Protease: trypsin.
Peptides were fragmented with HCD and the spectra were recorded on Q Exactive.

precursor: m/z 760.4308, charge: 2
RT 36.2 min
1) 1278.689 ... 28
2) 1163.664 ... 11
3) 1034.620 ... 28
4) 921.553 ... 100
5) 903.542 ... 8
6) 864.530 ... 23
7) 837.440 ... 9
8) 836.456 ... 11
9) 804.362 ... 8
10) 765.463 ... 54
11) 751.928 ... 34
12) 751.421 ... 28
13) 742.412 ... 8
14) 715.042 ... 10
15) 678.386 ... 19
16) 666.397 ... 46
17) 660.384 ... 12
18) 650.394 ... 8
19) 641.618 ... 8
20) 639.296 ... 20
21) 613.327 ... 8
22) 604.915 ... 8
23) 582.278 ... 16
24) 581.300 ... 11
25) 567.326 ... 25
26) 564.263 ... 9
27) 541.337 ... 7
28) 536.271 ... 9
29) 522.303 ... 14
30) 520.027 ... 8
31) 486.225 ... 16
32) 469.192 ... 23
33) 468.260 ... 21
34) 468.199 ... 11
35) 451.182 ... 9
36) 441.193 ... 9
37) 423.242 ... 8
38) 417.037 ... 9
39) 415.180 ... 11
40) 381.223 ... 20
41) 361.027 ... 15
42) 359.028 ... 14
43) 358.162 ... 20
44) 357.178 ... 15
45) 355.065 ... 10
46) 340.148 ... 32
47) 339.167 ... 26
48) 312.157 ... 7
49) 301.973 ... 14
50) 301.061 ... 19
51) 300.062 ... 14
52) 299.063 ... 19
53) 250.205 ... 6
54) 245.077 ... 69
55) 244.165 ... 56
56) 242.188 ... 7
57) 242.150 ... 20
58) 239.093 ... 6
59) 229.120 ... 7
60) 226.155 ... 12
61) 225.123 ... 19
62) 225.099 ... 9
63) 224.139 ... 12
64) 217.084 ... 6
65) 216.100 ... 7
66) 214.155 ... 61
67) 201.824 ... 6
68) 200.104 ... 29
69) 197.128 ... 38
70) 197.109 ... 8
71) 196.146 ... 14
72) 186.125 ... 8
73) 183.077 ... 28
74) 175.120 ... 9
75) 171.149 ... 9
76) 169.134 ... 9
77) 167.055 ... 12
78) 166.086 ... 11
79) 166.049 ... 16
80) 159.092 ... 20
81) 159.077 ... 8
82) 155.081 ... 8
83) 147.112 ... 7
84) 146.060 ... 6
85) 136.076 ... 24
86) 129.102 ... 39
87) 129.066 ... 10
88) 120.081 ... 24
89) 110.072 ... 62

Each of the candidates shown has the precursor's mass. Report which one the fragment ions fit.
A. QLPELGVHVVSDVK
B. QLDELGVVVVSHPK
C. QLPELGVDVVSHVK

Candidate B. Matches among the b and y ions: 3 for A, 15 for B and 3 for C.

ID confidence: 0.99
Ion assignments: 147.112 [y1] | 244.165 [y2] | 381.223 [y3] | 468.260 [y4] | 567.326 [y5] | 666.397 [y6] | 765.463 [y7] | 864.530 [y8] | 921.553 [y9] | 1034.620 [y10] | 1163.664 [y11] | 1278.689 [y12] | 242.150 [b2] | 357.178 [b3] | 486.225 [b4] | 129.102 [y1-H2O] | 226.155 [y2-H2O] | 903.542 [y9-H2O] | 224.139 [b2-H2O] | 225.123 [b2-NH3] | 339.167 [b3-H2O] | 340.148 [b3-NH3] | 469.192 [b4-NH3] | 581.300 [b5-H2O] | 582.278 [b5-NH3] | 639.296 [b6-NH3] | 836.456 [b8-H2O] | 837.440 [b8-NH3] | 214.155 [a2] | 751.421 [p-H2O++] | 751.928 [p-NH3++] | 217.084 [internal-DE-CO] | 225.099 [internal-SH] | 229.120 [internal-LD] | 245.077 [internal-DE] | 358.162 [internal-LDE] | 415.180 [internal-DELG] | 110.072 [imm H]